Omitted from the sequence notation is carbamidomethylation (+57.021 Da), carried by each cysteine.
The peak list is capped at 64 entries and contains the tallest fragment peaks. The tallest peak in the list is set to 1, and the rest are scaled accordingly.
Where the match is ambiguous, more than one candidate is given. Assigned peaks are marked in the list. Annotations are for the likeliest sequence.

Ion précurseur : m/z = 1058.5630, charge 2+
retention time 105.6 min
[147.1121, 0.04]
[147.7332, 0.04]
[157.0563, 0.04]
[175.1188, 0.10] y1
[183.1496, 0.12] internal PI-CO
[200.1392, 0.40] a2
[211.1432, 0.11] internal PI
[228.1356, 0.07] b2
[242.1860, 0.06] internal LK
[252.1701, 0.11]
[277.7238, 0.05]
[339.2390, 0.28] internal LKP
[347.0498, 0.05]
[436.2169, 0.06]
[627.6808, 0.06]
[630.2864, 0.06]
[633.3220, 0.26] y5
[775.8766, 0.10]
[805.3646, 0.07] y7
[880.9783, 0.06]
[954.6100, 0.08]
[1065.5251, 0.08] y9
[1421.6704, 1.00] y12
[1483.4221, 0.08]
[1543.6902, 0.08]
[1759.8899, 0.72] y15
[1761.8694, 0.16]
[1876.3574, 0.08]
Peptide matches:
  NLKPIKPMQFLGDEETVR selected as M+1 (80%)
  N[Deamidated]LKPIKPMQFLGDEETVR (10%)
Protein's organism: Homo sapiens
Observed mass: 2115.111 Da (M+1 peak)

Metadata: The material is from Homo sapiens. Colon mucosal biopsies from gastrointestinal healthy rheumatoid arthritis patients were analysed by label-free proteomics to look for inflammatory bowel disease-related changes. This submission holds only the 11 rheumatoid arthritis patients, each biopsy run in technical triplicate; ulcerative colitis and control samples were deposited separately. Sample conditions: material: colon mucosa biopsy; clinical group: rheumatoid arthritis, gastrointestinal healthy; method: label-free LC-MS/MS, Q Exactive Plus, positive DDA. The digest was prepared with trypsin. Peptides were fragmented with HCD.